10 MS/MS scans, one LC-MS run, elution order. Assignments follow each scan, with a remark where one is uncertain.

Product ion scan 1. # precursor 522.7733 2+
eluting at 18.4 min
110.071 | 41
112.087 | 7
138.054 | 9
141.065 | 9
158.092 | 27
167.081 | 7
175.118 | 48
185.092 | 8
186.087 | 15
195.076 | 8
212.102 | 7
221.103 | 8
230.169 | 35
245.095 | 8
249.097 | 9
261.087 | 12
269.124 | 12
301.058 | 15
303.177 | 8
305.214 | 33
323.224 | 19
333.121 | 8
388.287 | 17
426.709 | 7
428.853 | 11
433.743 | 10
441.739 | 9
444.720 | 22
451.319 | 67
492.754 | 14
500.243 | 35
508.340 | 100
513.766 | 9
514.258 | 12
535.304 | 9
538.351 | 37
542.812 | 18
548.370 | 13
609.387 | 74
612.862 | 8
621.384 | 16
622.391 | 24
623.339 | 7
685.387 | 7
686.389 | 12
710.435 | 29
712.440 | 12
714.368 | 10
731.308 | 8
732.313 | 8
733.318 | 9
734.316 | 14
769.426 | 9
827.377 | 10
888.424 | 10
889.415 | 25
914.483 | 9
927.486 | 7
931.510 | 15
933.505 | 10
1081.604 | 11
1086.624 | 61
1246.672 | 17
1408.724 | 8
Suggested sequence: none found

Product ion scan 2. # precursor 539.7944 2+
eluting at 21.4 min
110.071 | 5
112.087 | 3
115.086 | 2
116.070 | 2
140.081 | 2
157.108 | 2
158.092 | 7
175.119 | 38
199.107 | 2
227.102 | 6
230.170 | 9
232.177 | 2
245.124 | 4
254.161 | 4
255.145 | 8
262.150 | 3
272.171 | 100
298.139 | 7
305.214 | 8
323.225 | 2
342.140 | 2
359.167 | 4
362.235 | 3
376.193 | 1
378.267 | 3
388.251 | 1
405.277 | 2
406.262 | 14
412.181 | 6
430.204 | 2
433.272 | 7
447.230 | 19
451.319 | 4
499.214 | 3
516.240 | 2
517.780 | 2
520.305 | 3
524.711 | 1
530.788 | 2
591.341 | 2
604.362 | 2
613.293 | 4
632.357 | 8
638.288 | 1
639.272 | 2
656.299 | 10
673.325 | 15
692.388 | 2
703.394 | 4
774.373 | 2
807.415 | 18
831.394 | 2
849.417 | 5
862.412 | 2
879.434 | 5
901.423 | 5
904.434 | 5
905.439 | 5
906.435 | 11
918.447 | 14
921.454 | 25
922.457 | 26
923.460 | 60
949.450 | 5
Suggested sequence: [TMTpro]-TPEANSR 80% or none of these 20%
Marked peaks:
y1 175.12
y2 262.15
y3 376.19
y4 447.23
y6 673.33
b1 406.26
b3 632.36
b4 703.39
y1-H2O 157.11
y1-NH3 158.09
y2-NH3 245.12
y3-NH3 359.17
y4-NH3 430.20
y6-NH3 656.30
a1 378.27
a3 604.36
parent-H2O²⁺ 530.79
internal PEA 298.14
internal PEAN 412.18
internal PEANS 499.21
immonium R-NH3 112.09
intact tag 305.21

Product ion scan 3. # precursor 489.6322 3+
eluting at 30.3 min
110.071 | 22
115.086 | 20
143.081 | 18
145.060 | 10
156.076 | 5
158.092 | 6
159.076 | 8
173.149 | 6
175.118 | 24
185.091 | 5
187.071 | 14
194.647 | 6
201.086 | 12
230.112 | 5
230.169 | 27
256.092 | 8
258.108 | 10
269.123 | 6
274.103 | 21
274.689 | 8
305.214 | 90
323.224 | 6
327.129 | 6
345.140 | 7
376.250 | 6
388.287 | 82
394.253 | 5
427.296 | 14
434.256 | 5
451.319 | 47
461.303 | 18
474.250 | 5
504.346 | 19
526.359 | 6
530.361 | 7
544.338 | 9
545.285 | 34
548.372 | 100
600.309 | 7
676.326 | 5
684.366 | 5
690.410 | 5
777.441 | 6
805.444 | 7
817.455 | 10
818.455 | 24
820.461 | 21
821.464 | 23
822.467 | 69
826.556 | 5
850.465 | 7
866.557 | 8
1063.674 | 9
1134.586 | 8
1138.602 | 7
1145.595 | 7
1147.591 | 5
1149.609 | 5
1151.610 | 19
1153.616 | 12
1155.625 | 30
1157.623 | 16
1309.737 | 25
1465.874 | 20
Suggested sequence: no confident match

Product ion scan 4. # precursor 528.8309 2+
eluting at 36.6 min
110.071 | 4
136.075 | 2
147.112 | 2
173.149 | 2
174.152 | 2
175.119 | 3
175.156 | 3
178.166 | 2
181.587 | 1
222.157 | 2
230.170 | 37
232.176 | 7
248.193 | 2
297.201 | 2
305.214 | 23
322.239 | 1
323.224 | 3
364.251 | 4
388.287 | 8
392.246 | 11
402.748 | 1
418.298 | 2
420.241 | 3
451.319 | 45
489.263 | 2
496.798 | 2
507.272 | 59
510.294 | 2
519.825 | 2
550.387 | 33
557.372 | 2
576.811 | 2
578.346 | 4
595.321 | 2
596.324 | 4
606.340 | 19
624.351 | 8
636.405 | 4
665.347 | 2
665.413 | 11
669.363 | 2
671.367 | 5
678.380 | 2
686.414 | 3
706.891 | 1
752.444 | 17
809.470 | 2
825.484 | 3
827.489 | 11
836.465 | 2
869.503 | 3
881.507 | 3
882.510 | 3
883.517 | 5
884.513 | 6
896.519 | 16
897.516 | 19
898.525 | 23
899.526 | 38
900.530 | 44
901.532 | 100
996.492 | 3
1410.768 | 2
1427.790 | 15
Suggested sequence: no confident match

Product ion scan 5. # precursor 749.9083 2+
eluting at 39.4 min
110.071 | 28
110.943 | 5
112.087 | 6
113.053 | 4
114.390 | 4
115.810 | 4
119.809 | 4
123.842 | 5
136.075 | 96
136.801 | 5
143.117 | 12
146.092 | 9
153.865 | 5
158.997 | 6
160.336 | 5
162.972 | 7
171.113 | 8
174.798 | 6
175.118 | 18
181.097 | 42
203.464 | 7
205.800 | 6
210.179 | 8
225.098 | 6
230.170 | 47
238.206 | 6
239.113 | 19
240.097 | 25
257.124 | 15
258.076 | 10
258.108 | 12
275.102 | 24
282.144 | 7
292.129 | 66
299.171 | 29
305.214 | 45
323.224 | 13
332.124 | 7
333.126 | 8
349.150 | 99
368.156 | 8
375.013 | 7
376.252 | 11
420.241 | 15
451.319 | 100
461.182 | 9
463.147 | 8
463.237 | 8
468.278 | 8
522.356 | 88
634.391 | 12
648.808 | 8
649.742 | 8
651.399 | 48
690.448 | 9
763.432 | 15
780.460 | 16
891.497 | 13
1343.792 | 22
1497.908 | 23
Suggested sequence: not identified

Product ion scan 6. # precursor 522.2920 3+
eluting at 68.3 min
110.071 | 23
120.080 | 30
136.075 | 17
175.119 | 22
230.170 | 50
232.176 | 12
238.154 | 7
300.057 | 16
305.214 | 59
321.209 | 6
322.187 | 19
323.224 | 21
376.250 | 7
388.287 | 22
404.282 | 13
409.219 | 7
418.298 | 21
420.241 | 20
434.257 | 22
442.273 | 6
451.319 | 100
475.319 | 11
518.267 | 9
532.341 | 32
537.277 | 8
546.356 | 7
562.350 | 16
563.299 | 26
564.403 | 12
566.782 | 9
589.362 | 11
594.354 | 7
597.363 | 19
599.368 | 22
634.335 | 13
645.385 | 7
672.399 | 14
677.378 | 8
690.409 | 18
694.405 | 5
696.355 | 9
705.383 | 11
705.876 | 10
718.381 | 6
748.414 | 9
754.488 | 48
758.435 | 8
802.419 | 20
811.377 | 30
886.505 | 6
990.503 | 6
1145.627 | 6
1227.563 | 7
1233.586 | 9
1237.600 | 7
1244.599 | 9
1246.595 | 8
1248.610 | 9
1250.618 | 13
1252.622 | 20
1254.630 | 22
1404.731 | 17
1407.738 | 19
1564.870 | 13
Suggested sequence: no confident match

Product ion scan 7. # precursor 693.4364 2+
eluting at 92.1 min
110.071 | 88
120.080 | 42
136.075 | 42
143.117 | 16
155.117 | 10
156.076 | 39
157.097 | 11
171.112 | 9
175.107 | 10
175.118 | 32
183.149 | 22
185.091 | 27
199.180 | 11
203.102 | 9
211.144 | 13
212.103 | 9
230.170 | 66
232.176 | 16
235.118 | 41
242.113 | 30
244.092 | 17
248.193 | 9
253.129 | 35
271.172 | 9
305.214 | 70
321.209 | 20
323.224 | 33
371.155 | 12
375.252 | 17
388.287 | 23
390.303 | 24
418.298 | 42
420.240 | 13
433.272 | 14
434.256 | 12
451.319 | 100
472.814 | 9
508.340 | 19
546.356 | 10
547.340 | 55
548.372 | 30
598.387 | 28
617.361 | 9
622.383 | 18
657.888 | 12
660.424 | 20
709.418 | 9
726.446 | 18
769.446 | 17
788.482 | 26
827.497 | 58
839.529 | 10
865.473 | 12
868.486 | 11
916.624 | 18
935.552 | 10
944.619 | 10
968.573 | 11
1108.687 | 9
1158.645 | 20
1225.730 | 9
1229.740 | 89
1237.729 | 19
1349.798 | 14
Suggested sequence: no confident match

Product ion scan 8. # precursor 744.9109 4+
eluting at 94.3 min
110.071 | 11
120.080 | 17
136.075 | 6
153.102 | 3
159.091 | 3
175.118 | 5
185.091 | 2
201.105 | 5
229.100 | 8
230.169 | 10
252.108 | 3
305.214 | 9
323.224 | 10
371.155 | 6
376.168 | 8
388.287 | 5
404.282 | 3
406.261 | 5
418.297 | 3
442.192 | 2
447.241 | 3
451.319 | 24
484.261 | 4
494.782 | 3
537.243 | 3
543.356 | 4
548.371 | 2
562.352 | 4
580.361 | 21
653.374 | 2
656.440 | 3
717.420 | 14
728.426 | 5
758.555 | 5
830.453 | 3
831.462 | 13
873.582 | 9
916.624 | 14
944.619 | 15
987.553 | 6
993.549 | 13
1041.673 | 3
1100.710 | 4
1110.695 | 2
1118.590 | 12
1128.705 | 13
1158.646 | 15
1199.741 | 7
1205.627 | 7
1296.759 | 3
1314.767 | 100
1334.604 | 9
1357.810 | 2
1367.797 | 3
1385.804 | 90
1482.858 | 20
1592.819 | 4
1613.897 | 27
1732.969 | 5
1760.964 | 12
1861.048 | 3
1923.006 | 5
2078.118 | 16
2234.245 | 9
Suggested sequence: unassigned

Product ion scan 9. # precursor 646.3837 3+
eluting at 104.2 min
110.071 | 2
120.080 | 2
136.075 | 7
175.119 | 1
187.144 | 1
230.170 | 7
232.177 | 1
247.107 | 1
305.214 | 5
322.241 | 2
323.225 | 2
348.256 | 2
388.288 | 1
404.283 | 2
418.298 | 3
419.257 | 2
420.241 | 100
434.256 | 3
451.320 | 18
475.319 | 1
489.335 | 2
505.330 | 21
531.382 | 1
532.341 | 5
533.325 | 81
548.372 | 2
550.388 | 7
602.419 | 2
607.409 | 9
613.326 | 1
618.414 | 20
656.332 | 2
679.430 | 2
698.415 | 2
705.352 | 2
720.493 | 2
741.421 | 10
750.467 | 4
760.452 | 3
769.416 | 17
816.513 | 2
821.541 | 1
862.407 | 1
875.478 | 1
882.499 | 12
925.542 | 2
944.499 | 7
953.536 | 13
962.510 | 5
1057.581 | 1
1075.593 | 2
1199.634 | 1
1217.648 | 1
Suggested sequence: unassigned

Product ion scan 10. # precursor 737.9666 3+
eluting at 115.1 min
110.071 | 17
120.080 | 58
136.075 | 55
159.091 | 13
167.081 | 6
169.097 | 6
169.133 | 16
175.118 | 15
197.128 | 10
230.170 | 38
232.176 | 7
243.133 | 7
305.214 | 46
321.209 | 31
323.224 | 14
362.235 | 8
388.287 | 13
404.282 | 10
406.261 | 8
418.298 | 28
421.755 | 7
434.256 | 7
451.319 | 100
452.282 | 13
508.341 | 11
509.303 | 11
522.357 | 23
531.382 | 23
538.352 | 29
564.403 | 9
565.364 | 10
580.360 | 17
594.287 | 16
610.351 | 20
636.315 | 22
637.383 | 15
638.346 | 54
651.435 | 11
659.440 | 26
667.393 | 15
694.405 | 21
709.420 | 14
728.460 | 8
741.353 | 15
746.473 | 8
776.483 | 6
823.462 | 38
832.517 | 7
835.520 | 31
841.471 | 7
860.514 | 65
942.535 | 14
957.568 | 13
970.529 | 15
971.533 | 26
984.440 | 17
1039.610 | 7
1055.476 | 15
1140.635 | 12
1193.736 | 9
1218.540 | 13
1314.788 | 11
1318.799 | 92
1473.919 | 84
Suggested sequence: unknown
A peptide near this m/z would explain some peaks: [TMTpro]-FLGSGGFIGYAPSLSK[TMTpro]/3 at m/z 737.09, with y1 451.32, y2 538.35, b2 565.36, y3 651.44, b4 709.42, b6 823.46, y5 835.52, b7 970.53, b9 1140.64

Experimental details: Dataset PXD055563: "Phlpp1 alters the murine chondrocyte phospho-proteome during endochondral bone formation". The sample was obtained from Mus musculus. Conditions of this sample: material: chondrocytes; extract: total protein (unenriched); fraction: 02. Proteins were subjected to digestion with trypsin. The spectra were recorded on Orbitrap Fusion Lumos.